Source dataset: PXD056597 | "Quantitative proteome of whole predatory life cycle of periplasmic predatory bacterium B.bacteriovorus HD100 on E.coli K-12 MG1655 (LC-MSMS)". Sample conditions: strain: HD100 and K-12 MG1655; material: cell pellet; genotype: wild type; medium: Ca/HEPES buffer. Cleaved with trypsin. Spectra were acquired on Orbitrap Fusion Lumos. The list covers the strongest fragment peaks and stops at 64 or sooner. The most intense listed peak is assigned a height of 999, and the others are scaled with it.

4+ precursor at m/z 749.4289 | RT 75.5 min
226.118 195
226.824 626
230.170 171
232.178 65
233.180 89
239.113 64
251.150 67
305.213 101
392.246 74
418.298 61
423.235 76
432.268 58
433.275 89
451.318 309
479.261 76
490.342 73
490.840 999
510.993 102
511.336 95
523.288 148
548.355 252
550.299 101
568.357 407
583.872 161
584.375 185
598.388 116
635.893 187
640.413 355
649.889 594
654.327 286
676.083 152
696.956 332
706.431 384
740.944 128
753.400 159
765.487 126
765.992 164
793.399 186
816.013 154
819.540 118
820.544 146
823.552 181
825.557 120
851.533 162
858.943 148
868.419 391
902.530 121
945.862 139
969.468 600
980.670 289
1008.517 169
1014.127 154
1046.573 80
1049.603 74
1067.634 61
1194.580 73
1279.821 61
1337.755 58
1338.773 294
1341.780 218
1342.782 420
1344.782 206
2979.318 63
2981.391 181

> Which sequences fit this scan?
(+304.21)-SMMVDTPQVATHLLADPK(+304.21)K(+304.21)
Conf.: 99%
Also possible: none

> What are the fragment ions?
490.840,y3++
969.468,b6
868.419,b5
640.413,y6++
696.956,y7++
451.318,y1
980.670,y3
654.327,b3
548.355,y4++
226.118,int(PQ)
793.399,b12-NH3++
584.375,y5++ iso1
765.992,y8++ iso1
851.533,y10++
583.872,y5++
753.400,b4
816.013,y9++
676.083,y13+++
523.288,b2
765.487,y8++
305.213,cleaved tag
423.235,int(ATHL)
392.246,b1
1194.580,b8
251.150,int(HL)
239.113,int(TH)
1279.821,y6

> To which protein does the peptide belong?
Capsular polysaccharide synthesis enzyme Cap8M (capM, Q6MMD7), residues 58 to 76.

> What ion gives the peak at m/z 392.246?
m/z 392.246 is assigned as b1, that is, the first residue (S), charge 1+.

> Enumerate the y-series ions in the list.
y1, y3, y4, y5, y6, y7, y8, y9, y10 and y13.